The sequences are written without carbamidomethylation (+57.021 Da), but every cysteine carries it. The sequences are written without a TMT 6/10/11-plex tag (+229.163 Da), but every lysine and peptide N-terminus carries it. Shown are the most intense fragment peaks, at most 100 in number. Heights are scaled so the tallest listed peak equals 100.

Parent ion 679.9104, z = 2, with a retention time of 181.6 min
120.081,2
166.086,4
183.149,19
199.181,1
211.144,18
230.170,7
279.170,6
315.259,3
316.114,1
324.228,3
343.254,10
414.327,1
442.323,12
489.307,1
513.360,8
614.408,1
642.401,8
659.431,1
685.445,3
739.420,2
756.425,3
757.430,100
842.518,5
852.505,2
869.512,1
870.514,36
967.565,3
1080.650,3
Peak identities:
m/z 166.086: y1
m/z 279.170: y2
m/z 489.307: y4
m/z 343.254: b1
m/z 442.323: b2
m/z 513.360: b3
m/z 642.401: b4
m/z 757.430: b5
m/z 870.514: b6
m/z 967.565: b7
m/z 1080.650: b8
m/z 739.420: b5-H2O
m/z 852.505: b6-H2O
m/z 315.259: a1
m/z 414.327: a2
m/z 614.408: a4
m/z 842.518: a6
m/z 183.149: internal-IP-CO
m/z 211.144: internal-IP
m/z 316.114: internal-AED
m/z 324.228: internal-IPL
m/z 120.081: immonium F
m/z 230.170: whole tag
Possible sequences: {"LVAEDIPLLF": "99%"}
Chemical formula: C63[13C]4H108N11[15N]O17
Theoretical neutral mass: 1357.8060 Da
Share of listed intensity explained: 96%
Backbone bonds with an ion: 9 of 9
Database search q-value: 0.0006
Protein: Cytoplasmic dynein 1 heavy chain 1 (DYNC1H1, Q14204)
Species: Homo sapiens
Observed mass: 1357.806 Da
Cleavage: one end was not made by the enzyme

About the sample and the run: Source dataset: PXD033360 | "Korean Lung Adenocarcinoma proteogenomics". The sample was taken from Homo sapiens. The peptides come from proteins digested with trypsin. Acquisition: HCD on Q Exactive.